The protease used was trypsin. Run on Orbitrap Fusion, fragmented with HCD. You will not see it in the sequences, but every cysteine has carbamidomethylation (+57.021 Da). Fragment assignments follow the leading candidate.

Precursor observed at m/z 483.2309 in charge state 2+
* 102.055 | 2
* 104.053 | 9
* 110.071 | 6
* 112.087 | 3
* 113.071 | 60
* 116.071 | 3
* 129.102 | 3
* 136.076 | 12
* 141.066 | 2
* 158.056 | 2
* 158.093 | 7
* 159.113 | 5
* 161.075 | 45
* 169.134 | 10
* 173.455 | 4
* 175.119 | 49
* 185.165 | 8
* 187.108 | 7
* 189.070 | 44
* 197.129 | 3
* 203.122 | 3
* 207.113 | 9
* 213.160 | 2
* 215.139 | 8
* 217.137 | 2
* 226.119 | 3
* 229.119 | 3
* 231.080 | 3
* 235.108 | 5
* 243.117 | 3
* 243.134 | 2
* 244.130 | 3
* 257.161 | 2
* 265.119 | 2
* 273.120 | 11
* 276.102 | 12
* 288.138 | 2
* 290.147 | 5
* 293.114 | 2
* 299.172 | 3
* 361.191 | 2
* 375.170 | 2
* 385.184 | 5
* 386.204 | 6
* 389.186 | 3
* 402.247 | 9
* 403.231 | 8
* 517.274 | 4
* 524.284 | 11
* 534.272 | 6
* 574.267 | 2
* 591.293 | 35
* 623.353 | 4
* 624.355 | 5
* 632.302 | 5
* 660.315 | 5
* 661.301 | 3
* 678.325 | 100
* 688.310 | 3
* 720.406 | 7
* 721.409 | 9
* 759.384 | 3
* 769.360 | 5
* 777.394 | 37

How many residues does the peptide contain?
9 residues in total.

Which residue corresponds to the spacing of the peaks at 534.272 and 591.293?
Taking the difference yields 57.021, in agreement with glycine (G), residue mass 57.021.

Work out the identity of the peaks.
175.12	y1
290.15	y2
403.23	y3
534.27	y4
591.29	y5
678.33	y6
777.39	y7
189.07	b2
288.14	b3
375.17	b4
158.09	y1-NH3
273.12	y2-NH3
386.20	y3-NH3
574.27	y5-NH3
660.32	y6-H2O
661.30	y6-NH3
759.38	y7-H2O
161.08	a2
159.11	internal VS-CO
187.11	internal VS
226.12	internal VSG-H2O
229.12	internal ID
244.13	internal VSG
276.10	internal SGM
389.19	internal SGMI
104.05	immonium M
112.09	immonium R-NH3

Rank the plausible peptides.
1. GMVSGMIDR - very high

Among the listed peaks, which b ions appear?
b2, b3 and b4.

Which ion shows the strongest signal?
For m/z 678.325, the assignment is y6: the last 6 residues (SGMIDR), charge 1+.